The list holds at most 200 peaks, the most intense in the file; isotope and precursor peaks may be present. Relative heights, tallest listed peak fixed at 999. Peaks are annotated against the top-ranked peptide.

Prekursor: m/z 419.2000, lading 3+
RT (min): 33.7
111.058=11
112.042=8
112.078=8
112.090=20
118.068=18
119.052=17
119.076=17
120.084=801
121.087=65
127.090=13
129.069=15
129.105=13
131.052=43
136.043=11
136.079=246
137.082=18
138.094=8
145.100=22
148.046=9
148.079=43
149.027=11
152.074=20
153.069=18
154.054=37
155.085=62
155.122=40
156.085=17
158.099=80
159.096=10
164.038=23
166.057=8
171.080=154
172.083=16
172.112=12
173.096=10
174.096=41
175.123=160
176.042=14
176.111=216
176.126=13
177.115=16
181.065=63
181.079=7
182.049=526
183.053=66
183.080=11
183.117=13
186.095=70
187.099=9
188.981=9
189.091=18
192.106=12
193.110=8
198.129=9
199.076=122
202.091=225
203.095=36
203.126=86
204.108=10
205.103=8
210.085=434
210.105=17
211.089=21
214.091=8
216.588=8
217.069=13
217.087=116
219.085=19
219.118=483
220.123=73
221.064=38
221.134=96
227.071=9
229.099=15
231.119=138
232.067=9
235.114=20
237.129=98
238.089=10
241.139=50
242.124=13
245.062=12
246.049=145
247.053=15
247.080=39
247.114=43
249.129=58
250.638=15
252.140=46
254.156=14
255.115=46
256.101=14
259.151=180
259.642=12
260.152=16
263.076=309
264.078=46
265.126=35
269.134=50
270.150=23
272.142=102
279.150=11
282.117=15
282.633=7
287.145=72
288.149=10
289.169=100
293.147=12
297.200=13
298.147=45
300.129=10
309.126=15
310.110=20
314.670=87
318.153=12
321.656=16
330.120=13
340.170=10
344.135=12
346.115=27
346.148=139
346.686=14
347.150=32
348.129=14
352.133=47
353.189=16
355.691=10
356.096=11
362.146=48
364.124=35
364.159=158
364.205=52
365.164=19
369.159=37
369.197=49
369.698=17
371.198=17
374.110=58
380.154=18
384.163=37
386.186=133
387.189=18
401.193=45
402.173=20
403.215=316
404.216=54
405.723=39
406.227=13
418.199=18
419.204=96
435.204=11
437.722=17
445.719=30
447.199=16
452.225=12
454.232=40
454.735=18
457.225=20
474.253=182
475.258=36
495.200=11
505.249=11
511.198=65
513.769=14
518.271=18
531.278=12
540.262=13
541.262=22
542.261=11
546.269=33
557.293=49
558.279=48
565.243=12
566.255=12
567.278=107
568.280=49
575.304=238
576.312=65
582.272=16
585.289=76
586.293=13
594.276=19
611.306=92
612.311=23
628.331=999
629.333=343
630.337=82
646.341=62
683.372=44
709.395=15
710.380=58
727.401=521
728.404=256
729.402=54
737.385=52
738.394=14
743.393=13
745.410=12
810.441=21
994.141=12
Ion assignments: y_8³⁺ 298.15 | y_8-H2O²⁺ 437.72 | y_7 745.41
Top hit: FTDM(ox)VATANNR
Certainty: 0.60
Observed mass: 1254.578 Da

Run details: In terms of species, the sample is from Homo sapiens. Enzymatic digestion was performed using trypsin. Fragment ions were generated by HCD.